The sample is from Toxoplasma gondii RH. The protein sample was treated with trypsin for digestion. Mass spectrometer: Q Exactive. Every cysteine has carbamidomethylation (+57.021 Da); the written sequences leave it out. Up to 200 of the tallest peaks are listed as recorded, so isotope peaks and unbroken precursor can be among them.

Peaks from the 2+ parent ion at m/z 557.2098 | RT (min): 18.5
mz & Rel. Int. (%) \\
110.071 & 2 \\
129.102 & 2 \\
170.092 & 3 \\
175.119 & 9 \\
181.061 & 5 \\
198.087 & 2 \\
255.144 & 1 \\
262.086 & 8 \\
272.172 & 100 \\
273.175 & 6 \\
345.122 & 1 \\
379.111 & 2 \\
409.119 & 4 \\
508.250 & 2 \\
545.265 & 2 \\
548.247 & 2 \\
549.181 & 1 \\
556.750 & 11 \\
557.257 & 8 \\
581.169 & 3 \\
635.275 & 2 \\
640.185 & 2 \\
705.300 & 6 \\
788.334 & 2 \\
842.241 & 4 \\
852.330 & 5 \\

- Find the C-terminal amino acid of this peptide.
  Arginine (R).

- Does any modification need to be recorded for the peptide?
  Yes. Reportable: oxidation on M2 and oxidation on M3.

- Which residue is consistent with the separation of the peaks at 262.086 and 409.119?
  They sit 147.033 apart, and that matches methionine (M) with oxidation (residue mass 147.035).

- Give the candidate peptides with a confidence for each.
  NM[+15.9949]M[+15.9949]CASDPR (99%)

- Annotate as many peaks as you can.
  175.12 = y1 | 272.17 = y2 | 545.27 = y5 | 705.30 = y6 | 852.33 = y7 | 262.09 = b2 | 409.12 = b3 | 640.19 = b5 | 842.24 = b7 | 255.14 = y2-NH3 | 788.33 = y7-CH4SO | 198.09 = b2-CH4SO | 345.12 = b3-CH4SO | 379.11 = internal M[+15.9949]CA | 273.18 = y2 13C

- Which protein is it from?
  Tubulin beta chain (P10878), residues 298 to 306.

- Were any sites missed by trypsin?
  No.

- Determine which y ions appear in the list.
  y1, y2, y5, y6 and y7.

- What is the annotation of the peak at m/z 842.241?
  The signal at m/z 842.241 is annotated b7: the first 7 residues (NMMCASD), charge 1+.